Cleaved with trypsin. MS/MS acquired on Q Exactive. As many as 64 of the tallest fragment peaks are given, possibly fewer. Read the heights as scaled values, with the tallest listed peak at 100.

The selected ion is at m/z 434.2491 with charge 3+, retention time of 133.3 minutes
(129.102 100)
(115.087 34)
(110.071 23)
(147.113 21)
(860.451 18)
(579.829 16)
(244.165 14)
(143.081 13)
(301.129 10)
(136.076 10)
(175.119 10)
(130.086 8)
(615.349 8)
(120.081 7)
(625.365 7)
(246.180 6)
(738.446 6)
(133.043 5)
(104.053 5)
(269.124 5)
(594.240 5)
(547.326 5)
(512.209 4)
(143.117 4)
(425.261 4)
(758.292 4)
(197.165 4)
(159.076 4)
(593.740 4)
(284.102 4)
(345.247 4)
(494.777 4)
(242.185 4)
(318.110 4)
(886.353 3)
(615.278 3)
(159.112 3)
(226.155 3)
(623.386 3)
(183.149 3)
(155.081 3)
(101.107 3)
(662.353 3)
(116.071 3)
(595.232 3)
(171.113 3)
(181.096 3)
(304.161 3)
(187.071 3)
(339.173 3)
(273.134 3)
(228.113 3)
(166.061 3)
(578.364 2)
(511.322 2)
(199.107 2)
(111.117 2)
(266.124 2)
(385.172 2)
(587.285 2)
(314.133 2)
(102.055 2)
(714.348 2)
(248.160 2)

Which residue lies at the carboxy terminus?
Lysine, i.e. K.

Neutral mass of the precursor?
1299.725 Da, obtained as 3 × (m/z − 1.00728).

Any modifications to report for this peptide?
Yes, it carries deamidation on N8.

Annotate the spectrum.
147.113 y1 +K
246.180 y2 +V
345.247 y3 +V
547.326 y5 +AM
662.353 y6 +N[+0.9840]
860.451 y8 +PT
494.777 y9^2+ +K
579.829 y11^2+ +GL
615.349 y12^2+ +A
143.081 b2 +AA
129.102 y1-H2O
130.086 y1-NH3
115.087 a2
314.133 int. PTN[+0.9840]
318.110 int. N[+0.9840]AM
385.172 int. PTN[+0.9840]A
615.278 int. PTN[+0.9840]AMV
101.107 imm K
104.053 imm M

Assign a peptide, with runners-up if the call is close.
{"AAGLKPTN[+0.9840]AMVVK": "99%"}